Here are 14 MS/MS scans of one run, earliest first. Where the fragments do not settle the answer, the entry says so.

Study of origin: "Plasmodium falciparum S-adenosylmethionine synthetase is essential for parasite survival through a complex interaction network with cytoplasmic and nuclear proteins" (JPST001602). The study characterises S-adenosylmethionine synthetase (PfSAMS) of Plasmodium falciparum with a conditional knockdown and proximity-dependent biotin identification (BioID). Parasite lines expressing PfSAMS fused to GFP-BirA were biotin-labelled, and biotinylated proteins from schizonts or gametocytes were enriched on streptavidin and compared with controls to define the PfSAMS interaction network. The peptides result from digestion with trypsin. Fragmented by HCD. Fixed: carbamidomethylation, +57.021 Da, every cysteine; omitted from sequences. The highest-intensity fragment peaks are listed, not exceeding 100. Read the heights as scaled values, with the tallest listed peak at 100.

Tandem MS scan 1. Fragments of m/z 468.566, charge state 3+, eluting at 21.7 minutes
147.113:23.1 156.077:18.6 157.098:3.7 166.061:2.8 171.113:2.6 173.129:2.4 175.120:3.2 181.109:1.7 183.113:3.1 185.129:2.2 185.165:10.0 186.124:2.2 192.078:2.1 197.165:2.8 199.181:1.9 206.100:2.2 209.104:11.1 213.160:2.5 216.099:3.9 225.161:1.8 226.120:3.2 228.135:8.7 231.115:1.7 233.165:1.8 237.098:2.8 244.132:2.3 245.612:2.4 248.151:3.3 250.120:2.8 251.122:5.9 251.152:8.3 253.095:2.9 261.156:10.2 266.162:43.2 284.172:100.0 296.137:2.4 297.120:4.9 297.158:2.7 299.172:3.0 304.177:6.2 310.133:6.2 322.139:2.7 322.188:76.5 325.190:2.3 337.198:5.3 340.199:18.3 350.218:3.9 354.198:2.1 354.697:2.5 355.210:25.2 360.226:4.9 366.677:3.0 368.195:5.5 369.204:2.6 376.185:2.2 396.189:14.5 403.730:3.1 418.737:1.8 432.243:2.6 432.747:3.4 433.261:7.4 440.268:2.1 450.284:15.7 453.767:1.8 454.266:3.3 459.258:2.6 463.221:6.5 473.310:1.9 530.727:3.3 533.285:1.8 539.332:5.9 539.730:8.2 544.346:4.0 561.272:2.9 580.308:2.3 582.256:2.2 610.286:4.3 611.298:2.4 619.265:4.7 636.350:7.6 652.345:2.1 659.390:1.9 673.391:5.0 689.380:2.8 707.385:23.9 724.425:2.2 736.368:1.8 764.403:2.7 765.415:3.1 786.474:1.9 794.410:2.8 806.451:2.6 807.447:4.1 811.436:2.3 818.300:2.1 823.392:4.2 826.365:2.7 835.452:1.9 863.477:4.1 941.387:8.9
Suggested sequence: IVLHN[Deamidated]SEFSDNK
How sure: high, 90%
Peak annotations: y1 (147.11); a2 (185.17); b2 (213.16); y2-NH3 (244.13); y2 (261.16); y3 (376.19); y4 (463.22); y9-H2O(2+) (530.73); y9(2+) (539.73); y5 (610.29); b7 (794.41); y7 (826.37); y8 (941.39)

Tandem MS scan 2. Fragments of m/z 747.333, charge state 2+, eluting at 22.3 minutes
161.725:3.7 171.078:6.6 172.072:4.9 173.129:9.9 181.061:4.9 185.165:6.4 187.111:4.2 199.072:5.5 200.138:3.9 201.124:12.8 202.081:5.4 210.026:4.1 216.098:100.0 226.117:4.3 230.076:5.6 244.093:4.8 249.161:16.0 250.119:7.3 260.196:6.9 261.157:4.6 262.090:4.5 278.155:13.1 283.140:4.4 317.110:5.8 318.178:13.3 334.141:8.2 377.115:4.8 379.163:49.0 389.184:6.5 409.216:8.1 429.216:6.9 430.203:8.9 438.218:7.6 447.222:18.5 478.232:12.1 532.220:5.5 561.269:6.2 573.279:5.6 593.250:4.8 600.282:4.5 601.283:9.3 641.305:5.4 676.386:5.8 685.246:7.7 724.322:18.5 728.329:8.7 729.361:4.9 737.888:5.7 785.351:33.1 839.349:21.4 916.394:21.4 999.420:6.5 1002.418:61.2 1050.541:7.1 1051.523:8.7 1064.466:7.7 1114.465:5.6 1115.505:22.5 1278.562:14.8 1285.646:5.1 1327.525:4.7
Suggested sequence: TNYIYDYNEGNK
How sure: very high, 99%
Peak annotations: internal-GN (172.07); b2-NH3 (199.07); b2 (216.10); internal-NE (244.09); y2 (261.16); y3 (318.18); b3 (379.16); y4-H2O (429.22); y4 (447.22); y5 (561.27); y6 (724.32); y7 (839.35); y8 (1002.42); y9 (1115.51); y10 (1278.56)

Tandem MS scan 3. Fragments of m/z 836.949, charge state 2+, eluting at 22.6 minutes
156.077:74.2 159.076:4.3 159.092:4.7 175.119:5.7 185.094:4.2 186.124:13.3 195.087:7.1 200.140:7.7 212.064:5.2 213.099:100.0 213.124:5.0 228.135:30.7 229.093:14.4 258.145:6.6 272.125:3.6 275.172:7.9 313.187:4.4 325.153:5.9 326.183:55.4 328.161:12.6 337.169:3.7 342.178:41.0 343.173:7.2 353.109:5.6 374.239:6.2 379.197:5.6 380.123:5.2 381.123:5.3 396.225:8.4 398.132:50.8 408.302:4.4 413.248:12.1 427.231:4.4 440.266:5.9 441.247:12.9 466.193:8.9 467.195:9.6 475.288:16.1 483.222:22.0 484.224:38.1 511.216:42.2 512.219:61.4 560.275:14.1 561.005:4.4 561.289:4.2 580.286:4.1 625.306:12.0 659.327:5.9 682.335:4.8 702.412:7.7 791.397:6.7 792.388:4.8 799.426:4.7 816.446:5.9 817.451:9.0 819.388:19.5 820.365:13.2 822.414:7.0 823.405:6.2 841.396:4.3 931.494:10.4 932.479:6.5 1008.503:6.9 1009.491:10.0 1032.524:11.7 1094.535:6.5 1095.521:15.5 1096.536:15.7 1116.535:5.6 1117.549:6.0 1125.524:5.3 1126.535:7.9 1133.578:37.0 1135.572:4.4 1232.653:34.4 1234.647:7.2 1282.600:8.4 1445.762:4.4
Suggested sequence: INNVVTTN[Deamidated]NNITVQK
How sure: low, 50%
Alternative assignments: INNVVTTNN[Deamidated]NITVQK - low, 45%
Same sequence; the site is what is uncertain.
Peak annotations (best match): a2 (200.14); b2 (228.14); y2-NH3 (258.15); y2 (275.17); internal-NVV (313.19); b3-NH3 (325.15); internal-NNV (328.16); b3 (342.18); y3 (374.24); a4 (413.25); internal-NNVV (427.23); b4 (441.25); y4 (475.29); y6 (702.41); y7-NH3 (799.43); y7 (816.45); y8 (931.49); y9 (1032.52); y10 (1133.58); y11 (1232.65); y13 (1445.76)

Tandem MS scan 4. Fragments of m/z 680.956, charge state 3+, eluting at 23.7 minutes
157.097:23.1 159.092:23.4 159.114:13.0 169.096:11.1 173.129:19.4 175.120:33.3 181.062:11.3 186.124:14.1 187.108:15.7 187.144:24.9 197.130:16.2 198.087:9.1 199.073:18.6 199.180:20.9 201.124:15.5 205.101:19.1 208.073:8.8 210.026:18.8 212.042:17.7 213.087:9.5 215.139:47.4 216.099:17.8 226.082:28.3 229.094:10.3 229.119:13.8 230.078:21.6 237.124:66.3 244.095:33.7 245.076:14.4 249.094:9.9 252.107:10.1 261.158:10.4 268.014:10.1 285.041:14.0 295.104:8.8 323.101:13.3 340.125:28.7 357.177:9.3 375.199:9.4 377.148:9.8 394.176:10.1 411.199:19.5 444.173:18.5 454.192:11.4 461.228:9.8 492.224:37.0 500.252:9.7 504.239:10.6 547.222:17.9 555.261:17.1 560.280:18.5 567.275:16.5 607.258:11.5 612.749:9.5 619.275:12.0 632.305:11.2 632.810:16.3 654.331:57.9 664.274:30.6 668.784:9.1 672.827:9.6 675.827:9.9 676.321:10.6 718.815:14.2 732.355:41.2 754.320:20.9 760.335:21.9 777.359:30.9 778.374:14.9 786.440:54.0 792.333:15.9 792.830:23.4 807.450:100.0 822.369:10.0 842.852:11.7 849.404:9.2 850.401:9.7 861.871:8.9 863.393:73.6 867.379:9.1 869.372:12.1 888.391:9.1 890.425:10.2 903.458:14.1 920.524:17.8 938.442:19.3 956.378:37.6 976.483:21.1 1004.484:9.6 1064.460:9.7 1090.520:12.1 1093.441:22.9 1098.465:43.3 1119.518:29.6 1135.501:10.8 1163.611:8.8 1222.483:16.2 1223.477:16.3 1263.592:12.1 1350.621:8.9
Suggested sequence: ENNVM[Oxidation]TIEHSDFDGMER via the M+1 peak
How sure: very high, 99%
Peak annotations: y1 (175.12); a2 (216.10); b2-H2O (226.08); b2 (244.10); b3-H2O (340.13); y4 (492.22); y9(2+) (547.22); y5 (607.26); y12(2+) (718.82); y6 (754.32); y13-CH4SO(2+) (760.34); y13(2+) (792.33); y13(2+)+i (792.83); y8 (956.38); y9 (1093.44); y10 (1222.48); y10+i (1223.48)

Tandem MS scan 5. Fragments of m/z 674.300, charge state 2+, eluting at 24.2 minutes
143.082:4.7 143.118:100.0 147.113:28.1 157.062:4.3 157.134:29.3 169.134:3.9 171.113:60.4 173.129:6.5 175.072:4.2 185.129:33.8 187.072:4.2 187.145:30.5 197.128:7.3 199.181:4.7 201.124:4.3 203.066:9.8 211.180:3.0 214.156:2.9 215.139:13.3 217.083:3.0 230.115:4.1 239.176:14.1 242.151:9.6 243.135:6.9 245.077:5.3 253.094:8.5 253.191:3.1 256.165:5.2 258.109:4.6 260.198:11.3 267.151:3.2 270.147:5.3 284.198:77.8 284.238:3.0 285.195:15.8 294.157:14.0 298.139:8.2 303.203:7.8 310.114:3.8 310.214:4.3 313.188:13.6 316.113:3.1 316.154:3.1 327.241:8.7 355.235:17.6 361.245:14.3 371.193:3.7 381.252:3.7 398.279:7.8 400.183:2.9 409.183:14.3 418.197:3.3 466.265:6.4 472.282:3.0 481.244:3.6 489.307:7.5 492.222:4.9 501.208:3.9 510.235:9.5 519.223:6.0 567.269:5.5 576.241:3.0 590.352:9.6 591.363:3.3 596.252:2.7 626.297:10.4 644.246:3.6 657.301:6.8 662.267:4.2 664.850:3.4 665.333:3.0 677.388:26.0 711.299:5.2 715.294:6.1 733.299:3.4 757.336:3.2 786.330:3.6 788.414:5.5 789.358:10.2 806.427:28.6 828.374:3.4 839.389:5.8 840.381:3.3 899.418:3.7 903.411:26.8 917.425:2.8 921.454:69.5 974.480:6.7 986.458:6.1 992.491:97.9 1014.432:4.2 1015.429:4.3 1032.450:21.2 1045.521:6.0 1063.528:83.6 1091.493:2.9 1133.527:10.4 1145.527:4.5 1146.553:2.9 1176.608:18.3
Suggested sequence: N[Deamidated]SLENYCYGVK
How sure: high, 90%
Peak annotations: y1 (147.11); a2 (175.07); b2 (203.07); b3-H2O (298.14); y3 (303.20); b3 (316.15); y4 (466.27); y5 (626.30); y6 (789.36); y7 (903.41); y8-H2O (1014.43); y8-NH3 (1015.43); y8 (1032.45); y9 (1145.53)

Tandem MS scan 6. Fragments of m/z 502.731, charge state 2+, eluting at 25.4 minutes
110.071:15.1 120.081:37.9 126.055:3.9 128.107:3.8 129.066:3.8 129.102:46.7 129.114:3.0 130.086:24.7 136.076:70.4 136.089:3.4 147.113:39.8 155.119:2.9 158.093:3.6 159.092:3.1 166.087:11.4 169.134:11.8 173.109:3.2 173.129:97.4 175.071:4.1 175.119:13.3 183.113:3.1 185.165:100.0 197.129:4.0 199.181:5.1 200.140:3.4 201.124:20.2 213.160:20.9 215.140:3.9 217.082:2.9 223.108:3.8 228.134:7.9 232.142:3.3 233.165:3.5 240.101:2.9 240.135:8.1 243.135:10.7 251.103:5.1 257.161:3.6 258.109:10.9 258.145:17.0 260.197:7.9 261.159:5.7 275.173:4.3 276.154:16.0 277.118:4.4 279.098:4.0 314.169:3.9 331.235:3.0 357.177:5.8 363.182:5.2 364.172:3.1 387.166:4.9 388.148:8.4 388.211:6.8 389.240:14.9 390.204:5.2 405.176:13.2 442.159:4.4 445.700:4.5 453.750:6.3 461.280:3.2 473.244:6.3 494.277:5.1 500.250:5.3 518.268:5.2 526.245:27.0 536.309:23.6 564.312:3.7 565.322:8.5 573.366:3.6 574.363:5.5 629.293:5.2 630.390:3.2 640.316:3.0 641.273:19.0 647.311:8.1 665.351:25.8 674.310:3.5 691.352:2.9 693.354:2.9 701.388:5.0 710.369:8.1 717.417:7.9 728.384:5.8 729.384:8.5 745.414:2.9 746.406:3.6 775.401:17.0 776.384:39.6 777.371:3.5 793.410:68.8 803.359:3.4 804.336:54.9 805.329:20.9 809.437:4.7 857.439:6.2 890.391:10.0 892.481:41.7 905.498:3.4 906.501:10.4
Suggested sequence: SIYDYMGR
How sure: high, 90%
Peak annotations: imm. R (129.11); imm. Y (136.08); y1-NH3 (158.09); a2 (173.13); y1 (175.12); b2-H2O (183.11); b2 (201.12); y2 (232.14); y3 (363.18); internal-YDY (442.16); y4 (526.25); y5 (641.27); y6 (804.34)

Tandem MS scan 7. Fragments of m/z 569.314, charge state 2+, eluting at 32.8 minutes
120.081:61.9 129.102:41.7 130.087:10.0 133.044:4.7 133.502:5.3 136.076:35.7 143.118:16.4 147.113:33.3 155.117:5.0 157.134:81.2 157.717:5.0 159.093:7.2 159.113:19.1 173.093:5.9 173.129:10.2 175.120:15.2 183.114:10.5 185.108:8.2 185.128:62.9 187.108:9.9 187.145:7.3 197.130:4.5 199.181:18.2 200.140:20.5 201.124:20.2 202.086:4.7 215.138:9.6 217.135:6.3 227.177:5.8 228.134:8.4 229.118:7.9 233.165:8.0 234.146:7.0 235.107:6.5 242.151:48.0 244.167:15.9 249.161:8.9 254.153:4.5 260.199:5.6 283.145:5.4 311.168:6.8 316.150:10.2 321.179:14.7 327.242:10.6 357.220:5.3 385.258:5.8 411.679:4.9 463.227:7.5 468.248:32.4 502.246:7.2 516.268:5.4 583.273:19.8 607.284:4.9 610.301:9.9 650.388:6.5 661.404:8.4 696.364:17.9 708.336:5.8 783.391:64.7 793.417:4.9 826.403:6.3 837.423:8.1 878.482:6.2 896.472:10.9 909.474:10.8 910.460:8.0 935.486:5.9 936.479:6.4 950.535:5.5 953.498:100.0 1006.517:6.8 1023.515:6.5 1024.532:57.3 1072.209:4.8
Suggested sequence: IAGLSLDFSSK
How sure: very high, 99%
Peak annotations: imm. F (120.08); y1-H2O (129.10); y1-NH3 (130.09); y1 (147.11); a2 (157.13); internal-LS-CO (173.13); internal-LS-H2O (183.11); b2 (185.13); internal-LS (201.12); internal-LD (229.12); y2 (234.15); internal-FS (235.11); b3 (242.15); internal-SLD (316.15); y3 (321.18); y4 (468.25); y5 (583.27); y6 (696.36); y7 (783.39); y8 (896.47); y9-H2O (935.49); y9-NH3 (936.48); y9 (953.50); y10-H2O (1006.52); y10 (1024.53)

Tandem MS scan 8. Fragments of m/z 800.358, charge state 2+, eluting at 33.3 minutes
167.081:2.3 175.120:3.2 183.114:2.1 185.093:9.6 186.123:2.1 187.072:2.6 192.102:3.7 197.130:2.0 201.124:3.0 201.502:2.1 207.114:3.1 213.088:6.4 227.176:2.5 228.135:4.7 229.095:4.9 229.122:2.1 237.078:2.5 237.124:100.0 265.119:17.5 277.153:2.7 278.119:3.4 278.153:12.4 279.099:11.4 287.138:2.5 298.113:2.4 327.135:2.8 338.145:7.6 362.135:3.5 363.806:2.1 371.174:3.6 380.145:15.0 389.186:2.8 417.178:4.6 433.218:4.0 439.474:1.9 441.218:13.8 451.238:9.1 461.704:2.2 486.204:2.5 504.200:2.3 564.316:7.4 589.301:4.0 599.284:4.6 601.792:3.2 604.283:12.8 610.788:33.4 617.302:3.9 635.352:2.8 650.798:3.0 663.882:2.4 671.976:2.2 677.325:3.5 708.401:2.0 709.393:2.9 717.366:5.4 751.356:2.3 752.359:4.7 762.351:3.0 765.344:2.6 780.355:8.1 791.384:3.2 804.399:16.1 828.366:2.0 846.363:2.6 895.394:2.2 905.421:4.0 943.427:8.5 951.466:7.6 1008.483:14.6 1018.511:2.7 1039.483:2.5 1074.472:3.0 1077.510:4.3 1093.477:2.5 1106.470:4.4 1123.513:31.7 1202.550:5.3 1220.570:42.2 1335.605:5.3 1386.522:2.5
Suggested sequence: TYDPN[Deamidated]GFSLYYMK
How sure: very high, 99%
Peak annotations: internal-SL-H2O (183.11); internal-DP-CO (185.09); internal-SL (201.12); internal-DP (213.09); a2 (237.12); b2 (265.12); y2 (278.15); internal-YD (279.10); internal-YY (327.14); b3-H2O (362.14); b3 (380.15); internal-PN[Deamidated]GF (417.18); y3 (441.22); y4 (604.28); y10(2+) (610.79); y5 (717.37); y6 (804.40); y7 (951.47); y8 (1008.48); y9 (1123.51); y10-H2O (1202.55); y10 (1220.57); y11 (1335.61)

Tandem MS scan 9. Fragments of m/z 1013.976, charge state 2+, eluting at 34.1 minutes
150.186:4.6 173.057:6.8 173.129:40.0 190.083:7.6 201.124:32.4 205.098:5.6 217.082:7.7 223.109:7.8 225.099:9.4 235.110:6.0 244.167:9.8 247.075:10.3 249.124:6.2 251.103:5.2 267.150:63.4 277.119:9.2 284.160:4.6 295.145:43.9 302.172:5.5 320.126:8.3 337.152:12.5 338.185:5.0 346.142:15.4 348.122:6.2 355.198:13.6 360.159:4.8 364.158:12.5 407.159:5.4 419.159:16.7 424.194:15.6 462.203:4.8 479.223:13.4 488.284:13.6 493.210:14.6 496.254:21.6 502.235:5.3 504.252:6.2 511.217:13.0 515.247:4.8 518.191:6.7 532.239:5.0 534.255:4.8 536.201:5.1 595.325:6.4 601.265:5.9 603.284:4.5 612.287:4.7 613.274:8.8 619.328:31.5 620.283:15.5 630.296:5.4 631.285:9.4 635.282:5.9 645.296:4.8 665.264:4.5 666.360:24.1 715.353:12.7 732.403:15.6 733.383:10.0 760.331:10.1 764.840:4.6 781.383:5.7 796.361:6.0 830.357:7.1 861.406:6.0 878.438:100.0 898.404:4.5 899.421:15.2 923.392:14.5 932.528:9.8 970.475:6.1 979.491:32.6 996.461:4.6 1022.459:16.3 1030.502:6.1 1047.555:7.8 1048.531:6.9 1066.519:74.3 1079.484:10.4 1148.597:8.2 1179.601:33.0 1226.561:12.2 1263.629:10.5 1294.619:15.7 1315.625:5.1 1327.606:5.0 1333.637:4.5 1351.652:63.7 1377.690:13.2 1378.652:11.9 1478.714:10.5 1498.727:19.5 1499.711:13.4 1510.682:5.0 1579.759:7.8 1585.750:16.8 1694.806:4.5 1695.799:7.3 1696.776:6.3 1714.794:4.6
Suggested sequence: SLMDTTNDTDSLIMNNIK via the M+1 peak
How sure: high, 85%
Peak annotations: a2 (173.13); b2 (201.12); y4 (488.28); y5 (619.33); b6-H2O (631.29); y6 (732.40); y14-H2O(2+) (781.38); y8 (932.53); y9 (1047.56); y10 (1148.60); y11 (1263.63); y12 (1377.69); y13 (1478.71); y14 (1579.76); y15 (1694.81); y15+i (1695.80)

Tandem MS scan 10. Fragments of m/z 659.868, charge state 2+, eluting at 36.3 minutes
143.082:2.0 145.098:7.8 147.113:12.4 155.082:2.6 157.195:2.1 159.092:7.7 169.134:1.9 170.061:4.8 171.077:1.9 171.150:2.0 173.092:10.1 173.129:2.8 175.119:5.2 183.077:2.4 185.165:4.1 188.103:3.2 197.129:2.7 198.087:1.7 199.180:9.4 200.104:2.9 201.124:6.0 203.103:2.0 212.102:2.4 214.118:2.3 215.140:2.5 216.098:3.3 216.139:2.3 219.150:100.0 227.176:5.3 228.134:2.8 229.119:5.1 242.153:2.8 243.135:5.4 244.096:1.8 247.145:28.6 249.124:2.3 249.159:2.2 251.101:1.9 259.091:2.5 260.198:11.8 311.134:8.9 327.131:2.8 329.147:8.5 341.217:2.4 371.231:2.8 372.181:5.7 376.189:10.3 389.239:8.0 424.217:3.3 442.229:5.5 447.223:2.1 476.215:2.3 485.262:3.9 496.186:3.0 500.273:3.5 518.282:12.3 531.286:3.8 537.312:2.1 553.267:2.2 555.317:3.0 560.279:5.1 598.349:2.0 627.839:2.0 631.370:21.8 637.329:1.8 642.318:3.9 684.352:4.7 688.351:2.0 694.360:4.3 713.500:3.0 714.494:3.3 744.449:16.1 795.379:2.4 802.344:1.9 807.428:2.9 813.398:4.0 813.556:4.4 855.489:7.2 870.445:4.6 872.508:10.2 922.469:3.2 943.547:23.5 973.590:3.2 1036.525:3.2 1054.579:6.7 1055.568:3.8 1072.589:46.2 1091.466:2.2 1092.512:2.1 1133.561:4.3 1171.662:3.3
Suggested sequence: FVEAQILEELK
How sure: very high, 99%
Peak annotations: y1 (147.11); internal-IL-CO (199.18); internal-AQ (200.10); internal-VE-CO (201.12); internal-LE-CO (215.14); a2 (219.15); internal-IL (227.18); internal-VE (229.12); internal-LE (243.14); b2 (247.15); internal-EE (259.09); y2 (260.20); internal-EAQ-H2O (311.13); internal-EAQ (329.15); y3-H2O (371.23); b3 (376.19); y3 (389.24); internal-EAQI (442.23); b4 (447.22); internal-ILEE (485.26); y4-H2O (500.27); y4 (518.28); y5 (631.37); y6 (744.45); y7-NH3 (855.49); y7 (872.51); y8 (943.55); y9-H2O (1054.58); y9-NH3 (1055.57); y9 (1072.59); y10 (1171.66)

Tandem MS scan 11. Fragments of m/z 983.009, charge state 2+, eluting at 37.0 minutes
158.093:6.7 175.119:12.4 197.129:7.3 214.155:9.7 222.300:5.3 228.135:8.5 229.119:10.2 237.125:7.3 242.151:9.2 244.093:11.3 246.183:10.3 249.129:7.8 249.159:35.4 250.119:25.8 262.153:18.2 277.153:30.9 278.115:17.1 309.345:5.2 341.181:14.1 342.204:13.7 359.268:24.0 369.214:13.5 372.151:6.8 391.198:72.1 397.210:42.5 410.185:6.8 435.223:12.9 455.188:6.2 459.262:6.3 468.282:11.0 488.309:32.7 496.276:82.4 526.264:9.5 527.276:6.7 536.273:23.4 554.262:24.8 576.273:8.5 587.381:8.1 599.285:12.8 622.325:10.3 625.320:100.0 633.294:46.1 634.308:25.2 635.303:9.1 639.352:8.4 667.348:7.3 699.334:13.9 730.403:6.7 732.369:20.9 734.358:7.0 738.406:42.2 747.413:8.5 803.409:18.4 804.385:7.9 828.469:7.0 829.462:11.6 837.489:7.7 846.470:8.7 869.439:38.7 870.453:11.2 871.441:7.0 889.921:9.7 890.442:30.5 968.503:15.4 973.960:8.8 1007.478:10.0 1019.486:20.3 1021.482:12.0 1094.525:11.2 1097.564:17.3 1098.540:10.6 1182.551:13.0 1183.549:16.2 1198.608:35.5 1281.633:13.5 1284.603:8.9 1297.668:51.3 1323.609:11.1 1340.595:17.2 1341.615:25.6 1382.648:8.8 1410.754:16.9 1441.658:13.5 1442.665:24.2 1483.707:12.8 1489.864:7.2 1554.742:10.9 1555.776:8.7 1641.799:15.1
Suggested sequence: YINYIVTEVGLYTSSNK via the M+1 peak
How sure: very high, 99%
Peak annotations: a2 (249.16); b2 (277.15); b3 (391.20); y4 (435.22); a4 (526.26); y5 (536.27); b4 (554.26); a5 (639.35); b5 (667.35); y6 (699.33); y8 (869.44); y9 (968.50); y10 (1097.56); y11 (1198.61); y12 (1297.67); y13 (1410.75)

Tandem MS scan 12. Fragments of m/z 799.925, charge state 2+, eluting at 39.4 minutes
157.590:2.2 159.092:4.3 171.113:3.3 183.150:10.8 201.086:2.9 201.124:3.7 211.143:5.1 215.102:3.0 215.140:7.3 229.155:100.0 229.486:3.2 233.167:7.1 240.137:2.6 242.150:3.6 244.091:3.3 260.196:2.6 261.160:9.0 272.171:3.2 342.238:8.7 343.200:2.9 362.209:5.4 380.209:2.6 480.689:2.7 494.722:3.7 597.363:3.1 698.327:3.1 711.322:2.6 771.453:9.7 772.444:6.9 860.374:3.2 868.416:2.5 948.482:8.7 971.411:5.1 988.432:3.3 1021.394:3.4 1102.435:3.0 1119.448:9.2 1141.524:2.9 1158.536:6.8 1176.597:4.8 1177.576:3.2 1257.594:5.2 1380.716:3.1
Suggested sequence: QDSLSSQNQLGVLPL
How sure: high, 90%
Peak annotations: internal-LG (171.11); internal-SL (201.12); y2-H2O (211.14); y2 (229.16); internal-QL (242.15); b2 (244.09); y3 (342.24); b8 (860.37); b9-NH3 (971.41); b9 (988.43); b11 (1158.54); b12 (1257.59)

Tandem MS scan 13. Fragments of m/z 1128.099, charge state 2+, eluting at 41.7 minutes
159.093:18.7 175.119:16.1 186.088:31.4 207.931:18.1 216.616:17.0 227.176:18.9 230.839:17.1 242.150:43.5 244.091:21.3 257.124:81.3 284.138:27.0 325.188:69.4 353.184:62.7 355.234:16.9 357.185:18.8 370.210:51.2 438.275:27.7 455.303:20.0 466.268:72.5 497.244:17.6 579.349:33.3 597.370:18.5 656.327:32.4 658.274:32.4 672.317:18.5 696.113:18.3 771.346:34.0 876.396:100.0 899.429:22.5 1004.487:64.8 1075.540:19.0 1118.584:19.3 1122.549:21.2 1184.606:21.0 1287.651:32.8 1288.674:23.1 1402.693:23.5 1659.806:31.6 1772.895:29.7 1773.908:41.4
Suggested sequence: QGALLLEQDGIIKPWMGGEIS
How sure: high, 90%
Peak annotations: imm. W (159.09); b2 (186.09); internal-LL (227.18); internal-GAL (242.15); internal-QD (244.09); b3 (257.12); internal-PW (284.14); b4-NH3 (353.18); internal-GALL (355.23); b4 (370.21); b5-NH3 (466.27); b6-NH3 (579.35); y8 (876.40); y9 (1004.49); y13 (1402.69); y15 (1659.81); y16 (1772.90); y16+i (1773.91)

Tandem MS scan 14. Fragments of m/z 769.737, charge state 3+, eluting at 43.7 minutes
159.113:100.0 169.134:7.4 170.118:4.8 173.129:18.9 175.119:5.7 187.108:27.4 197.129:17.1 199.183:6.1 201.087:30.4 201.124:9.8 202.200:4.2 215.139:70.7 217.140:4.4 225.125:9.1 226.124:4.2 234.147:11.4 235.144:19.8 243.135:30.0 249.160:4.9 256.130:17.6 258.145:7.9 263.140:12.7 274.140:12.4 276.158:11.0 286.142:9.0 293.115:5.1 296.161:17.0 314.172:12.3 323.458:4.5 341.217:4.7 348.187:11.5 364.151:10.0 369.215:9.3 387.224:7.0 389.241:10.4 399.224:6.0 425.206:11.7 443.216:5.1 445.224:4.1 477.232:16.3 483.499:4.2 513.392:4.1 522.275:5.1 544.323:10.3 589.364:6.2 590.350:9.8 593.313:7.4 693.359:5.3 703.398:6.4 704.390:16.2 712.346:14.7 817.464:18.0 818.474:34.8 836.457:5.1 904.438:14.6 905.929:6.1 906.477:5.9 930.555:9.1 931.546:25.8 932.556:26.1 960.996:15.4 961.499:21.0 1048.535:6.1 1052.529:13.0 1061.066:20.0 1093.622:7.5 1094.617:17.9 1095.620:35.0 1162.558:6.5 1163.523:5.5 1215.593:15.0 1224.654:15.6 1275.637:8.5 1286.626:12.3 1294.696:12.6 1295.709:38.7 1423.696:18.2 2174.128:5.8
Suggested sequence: SVSLLGDLVHAYGYELIENSK
How sure: very high, 99%
Peak annotations: a2 (159.11); b2 (187.11); y2 (234.15); b3-H2O (256.13); b3 (274.14); internal-LGD (286.14); y3 (348.19); b4-H2O (369.22); b4 (387.22); internal-LLGD (399.22); y4 (477.23); y6 (703.40); y12(2+) (712.35); y16(2+) (904.44); y17(2+) (961.00); y17(2+)+i (961.50); y9 (1052.53); y19(2+) (1061.07); y10 (1215.59); y11 (1286.63); b13-H2O (1294.70); y12 (1423.70)